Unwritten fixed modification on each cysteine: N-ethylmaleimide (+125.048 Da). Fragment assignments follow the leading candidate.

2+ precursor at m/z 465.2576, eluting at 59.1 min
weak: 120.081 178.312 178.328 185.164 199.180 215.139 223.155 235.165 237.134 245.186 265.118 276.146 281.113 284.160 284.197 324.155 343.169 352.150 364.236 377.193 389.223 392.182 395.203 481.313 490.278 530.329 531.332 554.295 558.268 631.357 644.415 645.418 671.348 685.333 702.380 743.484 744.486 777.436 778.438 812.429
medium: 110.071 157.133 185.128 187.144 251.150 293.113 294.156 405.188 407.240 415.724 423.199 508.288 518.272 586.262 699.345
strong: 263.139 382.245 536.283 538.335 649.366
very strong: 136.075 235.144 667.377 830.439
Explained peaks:
- y2+, 245.19
- y3+, 382.25
- y4+, 481.31
- y5+, 538.34
- y6+, 667.38
- y7+, 830.44
- y7++, 415.72
- b2+, 263.14
- b3+, 392.18
- b6+, 685.33
- b6++, 343.17
- y3-H2O+, 364.24
- y6-H2O+, 649.37
- y7-H2O+, 812.43
- a2+, 235.14
- internal-HL-CO, 223.16
- internal-VH, 237.13
- internal-HL, 251.15
- internal-YE-CO, 265.12
- internal-YE, 293.11
- internal-GVH, 294.16
- internal-GVHL, 407.24
- internal-EGVH, 423.20
- immonium H, 110.07
- immonium Y, 136.08
Sequences that fit:
* VYEGVHLL [99%]
Mods: none | Molecular formula: C44H68N10O12 | Theoretical neutral mass: 928.5018 Da | Matched intensity: 75% | Bond coverage: 6 of 7 | Residues whose order the peaks leave open: none

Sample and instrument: The study's record names Yarrowia lipolytica and Rhodotorula toruloides. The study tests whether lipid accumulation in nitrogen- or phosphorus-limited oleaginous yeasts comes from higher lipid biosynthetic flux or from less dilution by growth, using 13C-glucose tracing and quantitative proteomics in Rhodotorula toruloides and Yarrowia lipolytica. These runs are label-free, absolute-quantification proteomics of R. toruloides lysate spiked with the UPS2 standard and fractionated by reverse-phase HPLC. Sample details: strain: IFO0880; material: cells; method: label-free data-dependent acquisition, Orbitrap Fusion Lumos. Protein digestion was performed with trypsin. Method used for fragmentation: HCD.